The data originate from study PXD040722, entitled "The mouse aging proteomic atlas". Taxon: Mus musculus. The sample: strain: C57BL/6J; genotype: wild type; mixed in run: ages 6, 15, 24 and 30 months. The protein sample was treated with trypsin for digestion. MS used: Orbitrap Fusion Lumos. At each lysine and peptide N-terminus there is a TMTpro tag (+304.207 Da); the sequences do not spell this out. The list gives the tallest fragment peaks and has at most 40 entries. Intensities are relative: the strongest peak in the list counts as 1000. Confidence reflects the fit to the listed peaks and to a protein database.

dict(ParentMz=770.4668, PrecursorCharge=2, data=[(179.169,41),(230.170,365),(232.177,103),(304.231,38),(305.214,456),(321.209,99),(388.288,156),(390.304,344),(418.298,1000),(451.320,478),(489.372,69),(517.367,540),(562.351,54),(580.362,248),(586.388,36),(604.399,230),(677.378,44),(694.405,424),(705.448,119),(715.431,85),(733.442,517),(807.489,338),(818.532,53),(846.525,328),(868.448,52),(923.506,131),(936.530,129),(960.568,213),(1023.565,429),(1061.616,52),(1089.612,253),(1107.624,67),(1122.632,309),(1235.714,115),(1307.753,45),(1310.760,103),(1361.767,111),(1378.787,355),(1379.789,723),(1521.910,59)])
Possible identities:
1) LVSELNEK (confidence 99%)
Elemental formula: C56[13C]14H120N12[15N]4O21
Calculated mass: 1538.9165 Da
Explained intensity: 72%
Protein: Kinectin (Ktn1, Q61595)
Organism: Mus musculus
Order taken from the database: none
Peak labels:
305.214 whole tag
390.304 a1
418.298 b1
451.320 y1
489.372 a2
517.367 b2
562.351 y2-H2O
580.362 y2
586.388 b3-H2O
604.399 b3
677.378 y3-NH3
694.405 y3
705.448 a4
715.431 b4-H2O
733.442 b4
807.489 y4
818.532 a5
846.525 b5
936.530 y5
960.568 b6
1023.565 y6
1061.616 a7
1089.612 b7
1122.632 y7